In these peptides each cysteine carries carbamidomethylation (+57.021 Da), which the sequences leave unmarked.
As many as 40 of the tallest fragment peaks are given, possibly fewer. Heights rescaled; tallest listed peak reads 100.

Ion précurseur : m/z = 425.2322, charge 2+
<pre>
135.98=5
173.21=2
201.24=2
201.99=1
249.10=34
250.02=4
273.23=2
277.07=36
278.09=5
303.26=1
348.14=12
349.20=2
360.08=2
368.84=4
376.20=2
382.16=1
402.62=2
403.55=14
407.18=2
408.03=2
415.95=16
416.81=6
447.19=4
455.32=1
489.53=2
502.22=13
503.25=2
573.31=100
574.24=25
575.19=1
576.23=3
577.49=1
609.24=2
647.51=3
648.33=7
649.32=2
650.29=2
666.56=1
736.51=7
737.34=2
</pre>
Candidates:
  IYAVNNR: strong
Mods: none
Precursor error: -0.7 ppm
Cleavages seen: 4 of 6
Measured neutral mass: 848.450 Da
Termini: one end was not made by the enzyme
Fragment assignments:
<pre>
135.98=5 = immonium Y
173.21=2 = none
201.24=2 = none
201.99=1 = none
249.10=34 = a2
250.02=4 = none
273.23=2 = none
277.07=36 = b2
278.09=5 = none
303.26=1 = none
348.14=12 = b3
349.20=2 = none
360.08=2 = none
368.84=4 = y6++
376.20=2 = none
382.16=1 = none
402.62=2 = none
403.55=14 = none
407.18=2 = none
408.03=2 = none
415.95=16 = precursor-H2O++
416.81=6 = none
447.19=4 = b4
455.32=1 = none
489.53=2 = none
502.22=13 = y4
503.25=2 = y4 iso1
573.31=100 = y5
574.24=25 = y5 iso1
575.19=1 = none
576.23=3 = none
577.49=1 = none
609.24=2 = none
647.51=3 = none
648.33=7 = none
649.32=2 = none
650.29=2 = none
666.56=1 = none
736.51=7 = none
737.34=2 = none
</pre>

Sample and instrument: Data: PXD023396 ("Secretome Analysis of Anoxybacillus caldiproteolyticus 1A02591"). Biological source: Thermaerobacillus caldiproteolyticus. Secreted proteases of a thermophilic deep-sea hydrothermal vent bacterium were surveyed to understand its role in organic nitrogen degradation. The strain was grown in casein medium and the culture supernatant proteome was analysed in a single run. The sample: strain: 1A02591; material: culture supernatant (secretome); medium: casein medium (0.3% casein, 0.2% yeast extract, artificial seawater, pH 7.5); time: 12 h growth at 55°C; extract: TCA/acetone precipitated proteins, trypsin digest; genome: JAEILW000000000. enzyme=trypsin. Spectra were recorded on LTQ Orbitrap Elite using CID fragmentation. MS2 resolution: low (0.5 m/z tolerance).